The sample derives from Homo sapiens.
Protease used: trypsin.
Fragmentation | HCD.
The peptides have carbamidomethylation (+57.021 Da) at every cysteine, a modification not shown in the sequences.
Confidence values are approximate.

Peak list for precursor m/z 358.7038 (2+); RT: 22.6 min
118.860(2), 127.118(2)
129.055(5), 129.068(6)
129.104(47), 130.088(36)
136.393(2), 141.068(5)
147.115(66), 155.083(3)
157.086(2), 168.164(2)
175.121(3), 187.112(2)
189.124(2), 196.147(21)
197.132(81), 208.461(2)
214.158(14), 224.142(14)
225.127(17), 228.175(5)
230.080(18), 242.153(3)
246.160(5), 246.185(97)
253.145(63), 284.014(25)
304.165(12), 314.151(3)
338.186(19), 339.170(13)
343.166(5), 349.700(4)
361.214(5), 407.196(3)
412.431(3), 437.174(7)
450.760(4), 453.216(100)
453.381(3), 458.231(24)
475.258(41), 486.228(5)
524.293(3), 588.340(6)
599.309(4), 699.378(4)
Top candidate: QLNDVK (99%)
Modified residues: none
Calculated mass: 715.3865 Da
Error: +9.2 ppm
Bonds covered: 5 of 5
Species: Homo sapiens
Precursor neutral mass: 715.393 Da
Assigned peaks: y1 +K at 147.12, y2 +V at 246.19, y3 +D at 361.21, y4 +N at 475.26, y5 +L at 588.34, b2 +QL at 242.15, y1-18 at 129.10, y1-17 at 130.09, y2-18 at 228.18, y4-17 at 458.23, b2-18 at 224.14, b2-17 at 225.13, b3-18 at 338.19, b3-17 at 339.17, b4-18 at 453.22, a2 at 214.16, precursor-18^2+ at 349.70, int. ND at 230.08, int. LND at 343.17